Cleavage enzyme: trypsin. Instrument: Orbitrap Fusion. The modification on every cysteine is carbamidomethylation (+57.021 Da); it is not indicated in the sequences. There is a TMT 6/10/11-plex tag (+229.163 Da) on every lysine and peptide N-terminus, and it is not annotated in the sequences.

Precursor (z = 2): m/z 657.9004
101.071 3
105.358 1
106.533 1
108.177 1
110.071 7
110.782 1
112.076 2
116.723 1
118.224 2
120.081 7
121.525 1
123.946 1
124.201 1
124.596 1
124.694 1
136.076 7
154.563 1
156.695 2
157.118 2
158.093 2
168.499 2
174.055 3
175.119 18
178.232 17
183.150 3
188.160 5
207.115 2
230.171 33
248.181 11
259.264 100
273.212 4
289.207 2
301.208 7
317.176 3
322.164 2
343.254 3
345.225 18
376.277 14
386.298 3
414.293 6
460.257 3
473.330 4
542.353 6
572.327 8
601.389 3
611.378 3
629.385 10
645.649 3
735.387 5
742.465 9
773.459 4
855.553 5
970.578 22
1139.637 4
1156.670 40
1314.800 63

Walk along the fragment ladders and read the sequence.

Precursor: m/z 657.9004; charge: 2+; neutral mass: 1313.786 Da.

Stepping through the y ions from the C-terminus, beginning from water plus a proton (19.018):
y1 175.119: +156.101 = R
y3 345.225: +170.106 = a gap consistent with A + V, or G + L/I
y4 460.257: +115.032 = D
y 773.459: +313.202 = an unread stretch
Whole peptide (MH+) minus the last y ion: 541.33 = an unread stretch

b series | from N-terminus | start H+ (1.007):
b1 301.208: +300.201 = A with the terminal +229.16
b2 414.293: +113.085 = L/I
b3 542.353: +128.060 = Q
b4 629.385: +87.032 = S
b5 742.465: +113.080 = L/I
b6 855.553: +113.088 = L/I
b7 970.578: +115.025 = D
MH+ less water exceeds the last b ion by 326.20, corresponding to an unread stretch

From these steps alone: ALQSLLD{170.106}R. I and L are not distinguished.

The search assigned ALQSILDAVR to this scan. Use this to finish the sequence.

170.106 = AV (calculated 170.106)
Its calculated mass is 1313.787 Da, and the precursor gives 1313.786.

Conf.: near certain
Ions assigned: 101.071 -> immonium Q, 158.093 -> y1-NH3, 175.119 -> y1, 230.171 -> whole tag, 273.212 -> a1, 301.208 -> b1, 345.225 -> y3, 386.298 -> a2, 414.293 -> b2, 460.257 -> y4, 542.353 -> b3, 601.389 -> a4, 611.378 -> b4-H2O, 629.385 -> b4, 742.465 -> b5, 773.459 -> y7, 855.553 -> b6, 970.578 -> b7, 1314.800 -> precursor